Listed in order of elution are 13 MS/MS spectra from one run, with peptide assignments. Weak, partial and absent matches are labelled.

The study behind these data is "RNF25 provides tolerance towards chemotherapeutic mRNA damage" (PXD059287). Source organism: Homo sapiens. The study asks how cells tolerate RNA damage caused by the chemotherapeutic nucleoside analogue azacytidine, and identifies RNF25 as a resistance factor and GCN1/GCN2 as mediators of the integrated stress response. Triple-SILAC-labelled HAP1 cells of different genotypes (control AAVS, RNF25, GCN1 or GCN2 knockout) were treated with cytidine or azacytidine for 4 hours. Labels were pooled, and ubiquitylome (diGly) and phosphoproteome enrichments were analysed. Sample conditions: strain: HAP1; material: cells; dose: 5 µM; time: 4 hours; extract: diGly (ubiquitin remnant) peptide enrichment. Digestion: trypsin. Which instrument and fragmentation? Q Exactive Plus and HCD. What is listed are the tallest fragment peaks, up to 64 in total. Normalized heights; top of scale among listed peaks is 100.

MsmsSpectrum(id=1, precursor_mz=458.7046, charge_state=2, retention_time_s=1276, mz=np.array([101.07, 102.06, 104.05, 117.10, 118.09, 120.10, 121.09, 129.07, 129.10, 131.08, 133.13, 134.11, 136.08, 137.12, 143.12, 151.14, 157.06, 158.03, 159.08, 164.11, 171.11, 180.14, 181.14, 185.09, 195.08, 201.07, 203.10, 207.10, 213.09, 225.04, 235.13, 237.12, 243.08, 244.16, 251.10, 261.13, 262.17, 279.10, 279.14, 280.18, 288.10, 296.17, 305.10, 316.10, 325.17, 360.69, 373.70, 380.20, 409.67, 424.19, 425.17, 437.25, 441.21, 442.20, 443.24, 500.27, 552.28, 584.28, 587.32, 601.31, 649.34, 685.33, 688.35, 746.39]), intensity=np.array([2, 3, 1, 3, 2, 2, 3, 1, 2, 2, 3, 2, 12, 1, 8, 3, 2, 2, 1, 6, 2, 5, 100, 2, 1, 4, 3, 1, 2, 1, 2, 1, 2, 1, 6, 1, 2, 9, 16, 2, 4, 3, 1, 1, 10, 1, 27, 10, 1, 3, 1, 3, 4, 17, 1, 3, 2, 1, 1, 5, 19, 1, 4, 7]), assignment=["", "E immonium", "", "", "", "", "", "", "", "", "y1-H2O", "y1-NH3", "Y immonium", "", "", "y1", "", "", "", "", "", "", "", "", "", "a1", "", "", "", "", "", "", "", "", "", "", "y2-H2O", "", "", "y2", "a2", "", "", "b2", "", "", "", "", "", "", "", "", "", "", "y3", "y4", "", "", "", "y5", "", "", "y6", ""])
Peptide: C[+125.0477]STGYEK[+4.0251]
Assignment confidence: probable
Source protein: Nuclear pore complex protein Nup153 (NUP153, P49790); Neutral mass: 915.395 Da

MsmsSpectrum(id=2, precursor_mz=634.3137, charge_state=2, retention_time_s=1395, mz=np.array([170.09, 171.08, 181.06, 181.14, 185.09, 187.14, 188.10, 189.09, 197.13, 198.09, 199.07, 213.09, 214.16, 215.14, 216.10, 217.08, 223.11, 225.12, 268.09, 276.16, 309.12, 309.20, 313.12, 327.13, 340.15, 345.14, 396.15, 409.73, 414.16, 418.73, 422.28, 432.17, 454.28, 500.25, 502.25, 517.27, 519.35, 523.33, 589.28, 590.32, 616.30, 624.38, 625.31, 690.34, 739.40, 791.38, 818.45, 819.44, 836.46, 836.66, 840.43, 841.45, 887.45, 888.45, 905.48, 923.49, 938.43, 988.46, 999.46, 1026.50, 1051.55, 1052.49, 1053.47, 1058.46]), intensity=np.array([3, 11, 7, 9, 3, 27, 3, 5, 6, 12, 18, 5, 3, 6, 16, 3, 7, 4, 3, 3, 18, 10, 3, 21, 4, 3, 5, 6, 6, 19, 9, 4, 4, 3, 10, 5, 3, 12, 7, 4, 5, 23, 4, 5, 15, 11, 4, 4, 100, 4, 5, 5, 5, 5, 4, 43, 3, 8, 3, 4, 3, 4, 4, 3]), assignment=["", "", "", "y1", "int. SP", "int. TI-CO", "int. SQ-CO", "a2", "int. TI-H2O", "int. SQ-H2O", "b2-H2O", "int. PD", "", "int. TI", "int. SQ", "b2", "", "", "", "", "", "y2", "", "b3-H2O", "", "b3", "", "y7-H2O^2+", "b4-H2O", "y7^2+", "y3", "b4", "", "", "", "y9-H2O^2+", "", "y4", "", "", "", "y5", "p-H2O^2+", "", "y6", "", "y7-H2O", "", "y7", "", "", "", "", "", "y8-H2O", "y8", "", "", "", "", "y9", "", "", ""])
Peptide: ESQSPDTTIQR[Label:13C(6)]
Assignment confidence: secure
Calculated mass: 1266.6147 Da; Source protein: Transportin-1 (TNPO1, Q92973); Neutral mass: 1266.613 Da

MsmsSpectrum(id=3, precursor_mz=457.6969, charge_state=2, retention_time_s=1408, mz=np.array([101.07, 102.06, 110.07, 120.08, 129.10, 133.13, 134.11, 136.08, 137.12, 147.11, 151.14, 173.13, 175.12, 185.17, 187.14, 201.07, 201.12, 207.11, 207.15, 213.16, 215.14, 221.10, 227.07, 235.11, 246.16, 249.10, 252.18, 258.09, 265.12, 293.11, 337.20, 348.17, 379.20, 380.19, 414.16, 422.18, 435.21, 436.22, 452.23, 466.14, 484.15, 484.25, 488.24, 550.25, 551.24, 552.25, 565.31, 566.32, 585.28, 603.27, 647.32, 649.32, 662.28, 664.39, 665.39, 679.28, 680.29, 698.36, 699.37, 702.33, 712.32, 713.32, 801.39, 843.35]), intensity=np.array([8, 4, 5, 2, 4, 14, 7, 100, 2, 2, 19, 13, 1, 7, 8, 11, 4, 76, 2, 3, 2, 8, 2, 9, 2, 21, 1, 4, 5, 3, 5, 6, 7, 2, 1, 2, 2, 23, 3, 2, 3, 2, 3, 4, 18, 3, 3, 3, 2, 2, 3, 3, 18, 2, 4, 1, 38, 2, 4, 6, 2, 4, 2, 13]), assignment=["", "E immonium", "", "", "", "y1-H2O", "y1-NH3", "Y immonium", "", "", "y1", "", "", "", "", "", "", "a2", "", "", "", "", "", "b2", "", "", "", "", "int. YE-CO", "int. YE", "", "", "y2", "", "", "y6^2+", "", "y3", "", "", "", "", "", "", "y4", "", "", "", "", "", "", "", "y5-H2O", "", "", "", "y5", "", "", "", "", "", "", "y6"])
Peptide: AYEDGC[+125.0477]K[+4.0251]
Assignment confidence: probable
Source protein: Stress-induced-phosphoprotein 1 (STIP1, P31948); Neutral mass: 913.379 Da

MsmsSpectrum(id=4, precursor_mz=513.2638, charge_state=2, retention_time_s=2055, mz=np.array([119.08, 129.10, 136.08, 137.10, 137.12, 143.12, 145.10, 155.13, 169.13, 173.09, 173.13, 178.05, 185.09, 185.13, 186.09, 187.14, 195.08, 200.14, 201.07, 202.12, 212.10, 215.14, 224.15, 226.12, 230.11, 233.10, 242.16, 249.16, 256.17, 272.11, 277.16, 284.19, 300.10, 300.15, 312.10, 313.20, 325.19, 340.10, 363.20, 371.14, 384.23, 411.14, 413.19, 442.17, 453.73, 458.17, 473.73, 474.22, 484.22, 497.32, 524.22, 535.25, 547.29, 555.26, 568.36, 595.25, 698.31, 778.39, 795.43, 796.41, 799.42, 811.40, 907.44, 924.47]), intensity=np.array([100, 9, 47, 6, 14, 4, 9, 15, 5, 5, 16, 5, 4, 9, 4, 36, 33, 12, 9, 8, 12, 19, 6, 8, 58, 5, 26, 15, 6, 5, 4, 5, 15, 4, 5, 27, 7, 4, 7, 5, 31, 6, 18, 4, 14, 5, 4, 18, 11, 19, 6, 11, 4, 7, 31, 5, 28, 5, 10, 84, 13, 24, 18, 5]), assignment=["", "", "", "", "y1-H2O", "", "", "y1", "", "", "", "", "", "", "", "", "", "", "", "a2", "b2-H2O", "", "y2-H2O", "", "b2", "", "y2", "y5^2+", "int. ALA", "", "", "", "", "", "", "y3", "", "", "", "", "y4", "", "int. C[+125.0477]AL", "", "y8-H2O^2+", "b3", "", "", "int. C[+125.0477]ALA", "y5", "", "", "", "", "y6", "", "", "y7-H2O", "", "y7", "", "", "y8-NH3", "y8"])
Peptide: TQC[+125.0477]ALAASK[+8.0142]
Assignment confidence: probable
Source protein: Vacuolar protein sorting-associated protein 35 (VPS35, Q96QK1); Neutral mass: 1024.513 Da

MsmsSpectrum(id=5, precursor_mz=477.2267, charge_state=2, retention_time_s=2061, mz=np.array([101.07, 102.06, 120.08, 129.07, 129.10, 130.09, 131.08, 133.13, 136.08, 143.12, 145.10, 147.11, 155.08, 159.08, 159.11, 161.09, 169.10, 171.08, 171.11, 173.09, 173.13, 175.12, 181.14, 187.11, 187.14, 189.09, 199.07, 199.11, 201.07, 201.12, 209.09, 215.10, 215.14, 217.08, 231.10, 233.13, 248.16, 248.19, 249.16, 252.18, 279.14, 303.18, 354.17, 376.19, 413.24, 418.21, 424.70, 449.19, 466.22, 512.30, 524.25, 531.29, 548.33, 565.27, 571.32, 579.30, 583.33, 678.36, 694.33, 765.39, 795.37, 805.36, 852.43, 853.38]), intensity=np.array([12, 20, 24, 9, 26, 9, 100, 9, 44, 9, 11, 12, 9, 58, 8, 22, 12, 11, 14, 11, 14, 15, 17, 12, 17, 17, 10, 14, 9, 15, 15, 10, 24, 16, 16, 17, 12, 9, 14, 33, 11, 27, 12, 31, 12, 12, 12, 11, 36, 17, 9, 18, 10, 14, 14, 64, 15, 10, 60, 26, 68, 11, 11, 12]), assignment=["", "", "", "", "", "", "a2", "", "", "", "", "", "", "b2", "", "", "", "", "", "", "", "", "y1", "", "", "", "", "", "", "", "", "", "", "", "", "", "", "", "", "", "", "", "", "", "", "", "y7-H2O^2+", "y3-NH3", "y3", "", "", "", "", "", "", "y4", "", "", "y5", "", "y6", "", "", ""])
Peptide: SATDLC[+125.0477]GR[+6.0201]
Assignment confidence: favoured
Neutral mass: 952.439 Da

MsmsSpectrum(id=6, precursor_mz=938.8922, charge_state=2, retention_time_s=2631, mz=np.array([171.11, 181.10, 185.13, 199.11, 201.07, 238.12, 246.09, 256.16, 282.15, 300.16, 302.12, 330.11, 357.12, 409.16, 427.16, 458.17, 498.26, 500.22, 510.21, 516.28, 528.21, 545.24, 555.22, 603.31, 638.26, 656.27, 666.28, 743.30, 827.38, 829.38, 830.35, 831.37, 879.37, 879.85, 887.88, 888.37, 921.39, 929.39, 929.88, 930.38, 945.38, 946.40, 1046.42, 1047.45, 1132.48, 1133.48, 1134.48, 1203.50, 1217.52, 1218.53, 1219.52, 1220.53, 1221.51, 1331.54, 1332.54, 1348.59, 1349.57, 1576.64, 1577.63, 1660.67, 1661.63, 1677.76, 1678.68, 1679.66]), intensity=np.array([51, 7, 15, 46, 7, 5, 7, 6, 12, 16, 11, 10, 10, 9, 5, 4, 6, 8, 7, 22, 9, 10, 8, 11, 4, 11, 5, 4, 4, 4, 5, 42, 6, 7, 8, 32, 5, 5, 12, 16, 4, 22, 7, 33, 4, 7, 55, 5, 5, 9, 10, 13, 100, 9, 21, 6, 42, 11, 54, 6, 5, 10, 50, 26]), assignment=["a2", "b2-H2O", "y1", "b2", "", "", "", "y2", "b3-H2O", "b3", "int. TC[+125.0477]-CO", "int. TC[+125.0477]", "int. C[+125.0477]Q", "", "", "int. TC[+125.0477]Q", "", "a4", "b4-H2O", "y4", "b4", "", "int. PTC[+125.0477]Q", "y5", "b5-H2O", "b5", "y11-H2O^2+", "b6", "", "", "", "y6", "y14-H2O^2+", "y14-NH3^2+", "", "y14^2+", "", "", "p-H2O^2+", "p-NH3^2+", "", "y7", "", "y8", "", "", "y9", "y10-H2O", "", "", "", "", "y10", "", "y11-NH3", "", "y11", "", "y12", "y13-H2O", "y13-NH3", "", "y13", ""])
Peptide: TPTC[+125.0477]QSSTDC[+125.0477]SPYAR[+10.0083]
Assignment confidence: probable
Source protein: Kinesin-like protein KIF20A (KIF20A, O95235); Neutral mass: 1875.770 Da

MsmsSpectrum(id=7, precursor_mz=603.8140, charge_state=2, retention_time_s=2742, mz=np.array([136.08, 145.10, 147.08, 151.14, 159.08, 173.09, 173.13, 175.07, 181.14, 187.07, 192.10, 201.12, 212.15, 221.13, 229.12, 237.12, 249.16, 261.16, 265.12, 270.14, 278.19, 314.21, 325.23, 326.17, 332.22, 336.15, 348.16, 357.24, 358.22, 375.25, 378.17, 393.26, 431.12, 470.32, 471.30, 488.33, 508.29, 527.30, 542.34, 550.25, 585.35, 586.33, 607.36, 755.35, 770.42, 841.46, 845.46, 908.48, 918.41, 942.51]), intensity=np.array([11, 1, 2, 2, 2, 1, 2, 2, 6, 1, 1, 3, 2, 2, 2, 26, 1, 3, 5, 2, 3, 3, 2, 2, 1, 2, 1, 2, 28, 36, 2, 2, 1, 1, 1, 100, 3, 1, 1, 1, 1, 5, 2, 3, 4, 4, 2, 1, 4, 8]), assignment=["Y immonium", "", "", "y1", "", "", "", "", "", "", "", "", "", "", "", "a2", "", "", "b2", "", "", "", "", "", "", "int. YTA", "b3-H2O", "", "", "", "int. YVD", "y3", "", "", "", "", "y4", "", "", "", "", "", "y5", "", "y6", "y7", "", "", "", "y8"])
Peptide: TYTAYVDLEK[Label:2H(4)]
Assignment confidence: secure
Calculated mass: 1205.6118 Da; Source protein: Tyrosine--tRNA ligase, cytoplasmic (YARS1, P54577); Neutral mass: 1205.613 Da

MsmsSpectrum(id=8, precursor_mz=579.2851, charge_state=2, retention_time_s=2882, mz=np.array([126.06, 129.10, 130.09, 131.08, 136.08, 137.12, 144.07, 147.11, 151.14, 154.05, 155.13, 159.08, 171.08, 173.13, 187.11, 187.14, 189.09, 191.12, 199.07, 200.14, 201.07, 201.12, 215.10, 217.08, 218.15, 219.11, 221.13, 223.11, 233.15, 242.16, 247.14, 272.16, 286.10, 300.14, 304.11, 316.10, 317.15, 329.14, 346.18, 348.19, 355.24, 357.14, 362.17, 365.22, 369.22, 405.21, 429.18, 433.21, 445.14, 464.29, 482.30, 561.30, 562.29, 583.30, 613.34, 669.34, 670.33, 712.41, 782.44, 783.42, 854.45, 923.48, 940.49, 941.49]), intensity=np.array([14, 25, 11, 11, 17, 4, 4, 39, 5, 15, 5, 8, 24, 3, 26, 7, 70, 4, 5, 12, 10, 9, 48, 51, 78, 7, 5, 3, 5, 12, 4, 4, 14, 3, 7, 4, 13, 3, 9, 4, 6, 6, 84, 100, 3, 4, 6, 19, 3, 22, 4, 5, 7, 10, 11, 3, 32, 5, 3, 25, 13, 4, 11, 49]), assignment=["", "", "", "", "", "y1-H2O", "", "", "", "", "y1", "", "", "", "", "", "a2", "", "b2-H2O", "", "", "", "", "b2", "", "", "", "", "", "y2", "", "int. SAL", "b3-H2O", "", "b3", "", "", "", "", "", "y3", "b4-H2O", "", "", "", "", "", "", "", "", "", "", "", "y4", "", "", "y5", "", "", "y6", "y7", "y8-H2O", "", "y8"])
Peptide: SESALSC[+125.0477]LSK[+8.0142]
Assignment confidence: probable
Source protein: ATP-dependent RNA helicase DDX24 (DDX24, Q9GZR7); Neutral mass: 1156.556 Da

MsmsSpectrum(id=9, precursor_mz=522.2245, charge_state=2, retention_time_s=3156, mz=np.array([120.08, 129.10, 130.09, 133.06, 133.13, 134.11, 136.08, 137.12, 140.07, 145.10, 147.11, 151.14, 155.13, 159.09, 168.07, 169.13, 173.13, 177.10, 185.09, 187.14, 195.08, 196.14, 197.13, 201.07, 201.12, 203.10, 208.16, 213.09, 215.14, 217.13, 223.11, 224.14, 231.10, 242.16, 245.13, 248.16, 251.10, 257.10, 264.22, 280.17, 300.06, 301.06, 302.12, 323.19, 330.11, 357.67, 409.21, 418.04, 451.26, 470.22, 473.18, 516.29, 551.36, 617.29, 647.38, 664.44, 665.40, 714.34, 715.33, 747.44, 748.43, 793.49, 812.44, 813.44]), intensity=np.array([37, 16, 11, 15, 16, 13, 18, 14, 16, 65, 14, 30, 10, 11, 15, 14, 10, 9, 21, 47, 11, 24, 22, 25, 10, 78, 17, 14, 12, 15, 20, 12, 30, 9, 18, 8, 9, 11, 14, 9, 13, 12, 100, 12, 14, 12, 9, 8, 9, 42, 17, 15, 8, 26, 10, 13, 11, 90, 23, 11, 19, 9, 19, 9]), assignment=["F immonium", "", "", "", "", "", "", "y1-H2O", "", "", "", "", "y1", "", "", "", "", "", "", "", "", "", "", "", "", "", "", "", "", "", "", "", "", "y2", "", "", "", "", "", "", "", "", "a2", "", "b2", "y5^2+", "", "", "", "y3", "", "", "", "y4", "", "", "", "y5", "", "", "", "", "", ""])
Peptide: TC[+125.0477]PFC[+125.0477]SK[+8.0142]
Assignment confidence: favoured
Neutral mass: 1042.434 Da

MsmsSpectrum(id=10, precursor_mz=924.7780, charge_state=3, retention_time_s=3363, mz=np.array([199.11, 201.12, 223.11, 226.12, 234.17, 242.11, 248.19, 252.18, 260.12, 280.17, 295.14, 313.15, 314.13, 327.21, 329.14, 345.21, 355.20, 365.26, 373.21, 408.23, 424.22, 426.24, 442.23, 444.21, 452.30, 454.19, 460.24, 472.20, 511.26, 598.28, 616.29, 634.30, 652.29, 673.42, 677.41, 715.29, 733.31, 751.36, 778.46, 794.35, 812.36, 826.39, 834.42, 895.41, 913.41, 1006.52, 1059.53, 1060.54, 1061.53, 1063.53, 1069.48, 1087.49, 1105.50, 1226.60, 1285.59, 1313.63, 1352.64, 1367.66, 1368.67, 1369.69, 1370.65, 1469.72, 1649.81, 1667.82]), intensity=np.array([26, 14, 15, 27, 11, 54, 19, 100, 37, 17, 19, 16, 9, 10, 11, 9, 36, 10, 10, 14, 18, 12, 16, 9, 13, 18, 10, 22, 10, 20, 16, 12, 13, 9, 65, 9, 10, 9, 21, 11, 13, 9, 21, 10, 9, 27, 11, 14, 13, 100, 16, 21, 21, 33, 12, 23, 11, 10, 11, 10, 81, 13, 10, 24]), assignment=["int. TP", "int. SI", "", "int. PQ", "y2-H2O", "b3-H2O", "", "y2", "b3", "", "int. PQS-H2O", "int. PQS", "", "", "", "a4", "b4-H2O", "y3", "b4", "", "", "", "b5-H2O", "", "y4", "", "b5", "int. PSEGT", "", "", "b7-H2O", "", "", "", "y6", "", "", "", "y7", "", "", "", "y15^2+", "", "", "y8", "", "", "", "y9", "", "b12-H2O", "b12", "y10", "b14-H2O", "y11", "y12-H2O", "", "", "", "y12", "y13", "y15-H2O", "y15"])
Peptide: TASISSSPSEGTPTVGSYGC[+125.0477]TPQSLPK[+8.0142]
Assignment confidence: probable
Source protein: La-related protein 1 (LARP1, Q6PKG0); Neutral mass: 2771.312 Da

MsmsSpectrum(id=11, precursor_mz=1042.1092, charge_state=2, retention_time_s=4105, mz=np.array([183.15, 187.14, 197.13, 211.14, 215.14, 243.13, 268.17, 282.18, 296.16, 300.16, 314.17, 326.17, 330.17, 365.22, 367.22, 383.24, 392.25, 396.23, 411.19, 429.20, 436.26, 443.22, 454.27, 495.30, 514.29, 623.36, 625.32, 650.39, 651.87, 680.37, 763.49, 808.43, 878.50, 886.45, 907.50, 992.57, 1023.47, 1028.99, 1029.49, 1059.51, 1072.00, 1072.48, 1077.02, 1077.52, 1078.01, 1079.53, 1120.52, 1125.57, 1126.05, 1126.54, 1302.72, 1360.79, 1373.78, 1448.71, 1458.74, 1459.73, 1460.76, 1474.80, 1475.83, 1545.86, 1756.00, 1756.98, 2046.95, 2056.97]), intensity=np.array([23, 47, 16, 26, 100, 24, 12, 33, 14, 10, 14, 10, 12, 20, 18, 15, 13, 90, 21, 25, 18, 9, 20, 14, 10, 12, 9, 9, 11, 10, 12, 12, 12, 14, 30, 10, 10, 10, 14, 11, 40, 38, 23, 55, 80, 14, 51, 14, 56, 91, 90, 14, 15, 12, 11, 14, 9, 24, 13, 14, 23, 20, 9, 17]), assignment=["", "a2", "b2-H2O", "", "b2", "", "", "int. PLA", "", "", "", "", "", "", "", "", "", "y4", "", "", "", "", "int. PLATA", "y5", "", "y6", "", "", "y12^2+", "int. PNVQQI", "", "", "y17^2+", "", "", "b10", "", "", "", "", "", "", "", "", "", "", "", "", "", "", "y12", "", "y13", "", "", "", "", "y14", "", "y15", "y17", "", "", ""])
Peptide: TIIPLATAPNVQQIQVPGSK[Label:13C(6)15N(2)]
Assignment confidence: secure
Calculated mass: 2082.1928 Da; Source protein: Protein lin-54 homolog (LIN54, Q6MZP7); Neutral mass: 2082.204 Da

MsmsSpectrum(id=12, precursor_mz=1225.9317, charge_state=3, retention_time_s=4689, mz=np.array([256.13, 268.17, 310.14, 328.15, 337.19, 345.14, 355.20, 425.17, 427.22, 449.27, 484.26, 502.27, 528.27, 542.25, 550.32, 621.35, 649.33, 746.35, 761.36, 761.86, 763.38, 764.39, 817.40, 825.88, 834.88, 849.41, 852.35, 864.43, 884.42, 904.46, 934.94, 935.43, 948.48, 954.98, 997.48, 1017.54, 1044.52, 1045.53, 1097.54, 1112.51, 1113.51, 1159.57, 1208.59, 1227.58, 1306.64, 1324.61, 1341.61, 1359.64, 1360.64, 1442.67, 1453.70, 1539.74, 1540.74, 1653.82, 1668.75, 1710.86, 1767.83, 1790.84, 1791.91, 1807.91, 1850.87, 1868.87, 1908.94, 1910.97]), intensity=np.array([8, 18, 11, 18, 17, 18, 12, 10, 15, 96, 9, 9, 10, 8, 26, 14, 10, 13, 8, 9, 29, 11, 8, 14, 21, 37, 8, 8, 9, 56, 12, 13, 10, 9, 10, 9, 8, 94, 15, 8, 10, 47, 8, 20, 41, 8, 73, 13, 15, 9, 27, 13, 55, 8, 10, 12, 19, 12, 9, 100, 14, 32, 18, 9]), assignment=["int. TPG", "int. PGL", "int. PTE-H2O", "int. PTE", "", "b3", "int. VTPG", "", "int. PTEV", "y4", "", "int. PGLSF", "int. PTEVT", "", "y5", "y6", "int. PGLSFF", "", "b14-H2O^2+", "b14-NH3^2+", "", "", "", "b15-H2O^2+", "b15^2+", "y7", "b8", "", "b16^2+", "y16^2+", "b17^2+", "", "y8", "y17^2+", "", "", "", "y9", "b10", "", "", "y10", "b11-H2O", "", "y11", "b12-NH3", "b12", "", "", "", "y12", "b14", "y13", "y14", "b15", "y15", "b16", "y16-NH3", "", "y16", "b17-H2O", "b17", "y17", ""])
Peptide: TQDSEGSFK[+4.0251]LEDPTEVTPGLSFFNPVC[+125.0477]ATPNSK[+4.0251]
Assignment confidence: probable
Neutral mass: 3674.773 Da

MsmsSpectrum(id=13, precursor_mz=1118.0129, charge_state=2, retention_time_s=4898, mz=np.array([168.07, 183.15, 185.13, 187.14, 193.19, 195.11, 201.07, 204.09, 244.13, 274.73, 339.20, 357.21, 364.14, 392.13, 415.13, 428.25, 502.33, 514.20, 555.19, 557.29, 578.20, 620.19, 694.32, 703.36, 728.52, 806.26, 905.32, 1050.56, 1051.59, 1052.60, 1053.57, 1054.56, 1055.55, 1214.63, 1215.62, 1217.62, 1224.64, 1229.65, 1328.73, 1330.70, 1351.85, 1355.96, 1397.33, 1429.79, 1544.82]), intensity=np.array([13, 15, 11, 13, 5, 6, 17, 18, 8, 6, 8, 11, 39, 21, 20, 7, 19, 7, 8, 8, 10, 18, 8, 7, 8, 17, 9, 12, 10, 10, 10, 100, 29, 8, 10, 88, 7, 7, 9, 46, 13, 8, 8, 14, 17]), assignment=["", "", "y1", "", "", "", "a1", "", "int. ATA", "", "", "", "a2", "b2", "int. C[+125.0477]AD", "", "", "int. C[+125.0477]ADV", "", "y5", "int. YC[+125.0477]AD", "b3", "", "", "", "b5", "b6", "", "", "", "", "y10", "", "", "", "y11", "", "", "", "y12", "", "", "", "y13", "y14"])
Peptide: C[+125.0477]YC[+125.0477]ADVIYPMAVVATAER[+10.0083]
Assignment confidence: probable
Source protein: mRNA export factor RAE1 (RAE1, P78406); Neutral mass: 2234.011 Da